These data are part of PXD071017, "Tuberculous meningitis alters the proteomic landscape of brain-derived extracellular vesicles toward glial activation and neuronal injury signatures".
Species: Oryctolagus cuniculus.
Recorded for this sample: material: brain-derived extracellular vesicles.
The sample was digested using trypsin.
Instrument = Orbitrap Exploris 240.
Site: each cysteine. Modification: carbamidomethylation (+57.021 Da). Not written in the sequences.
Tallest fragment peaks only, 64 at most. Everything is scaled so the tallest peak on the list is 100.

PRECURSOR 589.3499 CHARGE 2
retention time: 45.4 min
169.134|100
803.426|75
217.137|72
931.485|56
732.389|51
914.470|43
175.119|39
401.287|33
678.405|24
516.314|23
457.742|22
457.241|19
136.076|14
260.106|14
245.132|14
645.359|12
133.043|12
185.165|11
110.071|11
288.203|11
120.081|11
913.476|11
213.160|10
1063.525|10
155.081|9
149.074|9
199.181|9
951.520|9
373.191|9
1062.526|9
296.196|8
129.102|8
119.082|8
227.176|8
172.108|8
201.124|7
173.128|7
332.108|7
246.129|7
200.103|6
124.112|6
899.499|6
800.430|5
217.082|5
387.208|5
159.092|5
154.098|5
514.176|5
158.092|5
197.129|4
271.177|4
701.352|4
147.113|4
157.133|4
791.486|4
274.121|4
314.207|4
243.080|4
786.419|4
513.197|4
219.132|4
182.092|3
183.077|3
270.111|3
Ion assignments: 175.119 -> y1 | 288.203 -> y2 | 678.405 -> y6 | 791.486 -> y7 | 951.520 -> y8 | 227.176 -> b2 | 387.208 -> b3 | 158.092 -> y1-NH3 | 271.177 -> y2-NH3 | 199.181 -> a2 | 110.071 -> Imm-H | 133.043 -> Imm-C(cam)
Best match: LLCIPVHGIR [fairly high]
PTMs: only the fixed ones
Formula: C53H92N16O12S
Share of listed intensity explained: 15%
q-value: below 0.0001
Protein match: Inositol monophosphatase 1 (IMPA1, G1T7L5)
Residues: 343-352
Species: Oryctolagus cuniculus
Order taken from the database: P5-G8
Likely interfering peptide: LMQASEDLLR (2+), giving 245.132 -> b2 | 373.191 -> b3 | 401.287 -> y3 | 516.314 -> y4 | 645.359 -> y5 | 732.389 -> y6 | 803.426 -> y7 | 931.485 -> y8 | 1062.526 -> y9